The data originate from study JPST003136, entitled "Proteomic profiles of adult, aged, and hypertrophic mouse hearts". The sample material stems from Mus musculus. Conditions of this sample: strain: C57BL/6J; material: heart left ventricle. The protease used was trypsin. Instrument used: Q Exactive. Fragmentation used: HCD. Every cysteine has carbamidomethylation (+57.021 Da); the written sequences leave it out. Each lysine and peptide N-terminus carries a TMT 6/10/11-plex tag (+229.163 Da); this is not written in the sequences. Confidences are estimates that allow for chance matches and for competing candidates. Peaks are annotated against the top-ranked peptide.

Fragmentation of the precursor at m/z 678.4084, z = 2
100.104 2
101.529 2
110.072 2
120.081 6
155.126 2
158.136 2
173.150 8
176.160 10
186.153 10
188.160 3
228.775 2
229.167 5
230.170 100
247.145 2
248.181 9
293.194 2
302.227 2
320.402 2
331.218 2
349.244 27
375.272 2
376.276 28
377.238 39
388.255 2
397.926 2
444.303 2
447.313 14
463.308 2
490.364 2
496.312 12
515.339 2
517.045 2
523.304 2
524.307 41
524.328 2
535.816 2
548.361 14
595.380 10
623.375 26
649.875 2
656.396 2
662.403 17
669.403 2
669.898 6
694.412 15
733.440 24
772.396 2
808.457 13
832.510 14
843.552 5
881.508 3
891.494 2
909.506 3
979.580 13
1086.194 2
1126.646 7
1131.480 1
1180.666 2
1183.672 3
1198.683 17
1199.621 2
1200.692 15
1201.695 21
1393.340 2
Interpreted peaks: 376.276 (y1), 447.313 (y2), 548.361 (y3), 662.403 (y4), 733.440 (y5), 832.510 (y6), 979.580 (y7), 377.238 (b1), 524.307 (b2), 623.375 (b3), 694.412 (b4), 808.457 (b5), 909.506 (b6), 891.494 (b6-H2O), 349.244 (a1), 496.312 (a2), 595.380 (a3), 881.508 (a6), 669.403 (prec-H2O++), 669.898 (prec-NH3++), 247.145 (int FV), 120.081 (imm(F)), 230.170 (whole tag)
Possible peptides:
  FFVANTAK, almost certain
Mods: only the fixed ones
Bonds covered: 7 of 7
Protein match: Succinate--CoA ligase [GDP-forming] subunit beta, mitochondrial (Suclg2, Q9Z2I8)
Protein positions: 60-67
Neutral mass: 1354.802 Da
Residues the ladder does not order: none